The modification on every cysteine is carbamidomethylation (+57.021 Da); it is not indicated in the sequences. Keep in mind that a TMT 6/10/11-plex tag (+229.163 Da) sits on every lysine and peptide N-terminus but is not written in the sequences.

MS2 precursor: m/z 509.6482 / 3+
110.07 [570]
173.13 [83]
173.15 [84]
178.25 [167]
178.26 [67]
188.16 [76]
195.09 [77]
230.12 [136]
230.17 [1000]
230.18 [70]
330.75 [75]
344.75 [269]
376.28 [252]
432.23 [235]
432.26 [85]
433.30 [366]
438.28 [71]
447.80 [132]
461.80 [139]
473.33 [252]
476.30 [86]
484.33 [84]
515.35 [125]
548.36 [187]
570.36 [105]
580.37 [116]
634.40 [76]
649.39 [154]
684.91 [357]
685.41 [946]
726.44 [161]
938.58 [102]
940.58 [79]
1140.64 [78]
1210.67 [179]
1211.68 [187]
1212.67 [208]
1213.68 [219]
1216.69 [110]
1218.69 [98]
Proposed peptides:
#1 SDGTKFGK [0.90]
Theoretical neutral mass: 1525.9073 Da
Error: +10.1 ppm
Share of listed intensity explained: 27%
Organism: Desulfitobacterium hafniense
Precursor neutral mass: 1525.923 Da
Peak identities:
y1: 376.28
y2: 433.30
y3: 580.37
y6(2+): 548.36
b2: 432.23
tag ion: 230.17

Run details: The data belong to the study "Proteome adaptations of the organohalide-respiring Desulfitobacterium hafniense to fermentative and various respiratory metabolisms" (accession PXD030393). Origin (species): Desulfitobacterium hafniense DCB-2. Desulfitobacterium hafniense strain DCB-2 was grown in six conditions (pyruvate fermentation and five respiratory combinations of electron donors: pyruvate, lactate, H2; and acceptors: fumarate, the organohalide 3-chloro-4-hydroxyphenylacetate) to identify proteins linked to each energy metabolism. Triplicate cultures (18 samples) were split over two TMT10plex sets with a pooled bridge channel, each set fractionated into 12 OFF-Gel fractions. Experimental condition: strain: DCB-2; material: cells; extract: OFF-Gel peptide fraction; fraction: 11. The peptides result from digestion with trypsin. Instrument used: Orbitrap Fusion Lumos. Fragmentation used: HCD.